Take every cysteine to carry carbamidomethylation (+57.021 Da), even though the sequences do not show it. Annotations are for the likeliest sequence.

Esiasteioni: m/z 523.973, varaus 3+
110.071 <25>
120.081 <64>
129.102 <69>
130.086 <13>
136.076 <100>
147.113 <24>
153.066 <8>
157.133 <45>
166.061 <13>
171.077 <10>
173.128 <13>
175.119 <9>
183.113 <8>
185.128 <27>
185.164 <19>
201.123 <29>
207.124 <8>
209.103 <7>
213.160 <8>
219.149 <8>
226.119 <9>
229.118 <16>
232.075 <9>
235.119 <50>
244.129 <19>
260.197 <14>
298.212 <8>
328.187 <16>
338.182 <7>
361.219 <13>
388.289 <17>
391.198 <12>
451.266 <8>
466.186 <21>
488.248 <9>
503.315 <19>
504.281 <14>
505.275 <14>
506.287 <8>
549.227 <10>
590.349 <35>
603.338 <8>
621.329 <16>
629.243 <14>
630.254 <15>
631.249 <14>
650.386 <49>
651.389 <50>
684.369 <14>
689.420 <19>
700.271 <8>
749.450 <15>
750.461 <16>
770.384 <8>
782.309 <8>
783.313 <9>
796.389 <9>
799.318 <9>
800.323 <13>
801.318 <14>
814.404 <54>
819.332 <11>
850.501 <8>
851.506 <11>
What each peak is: no assignments
Candidate: no confident match

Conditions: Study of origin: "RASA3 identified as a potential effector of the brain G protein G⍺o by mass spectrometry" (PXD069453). Organism: Mus musculus. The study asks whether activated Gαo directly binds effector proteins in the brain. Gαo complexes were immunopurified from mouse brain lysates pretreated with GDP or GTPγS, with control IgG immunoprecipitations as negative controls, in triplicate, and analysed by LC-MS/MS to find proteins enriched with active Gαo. Experimental condition: material: whole brain lysate immunoprecipitate; treatment: control IgG IP; extract: gel plug in-gel tryptic digest. Proteolysis was carried out with trypsin. The peptide ions were fragmented by HCD; the mass spectrometer was Q Exactive Plus.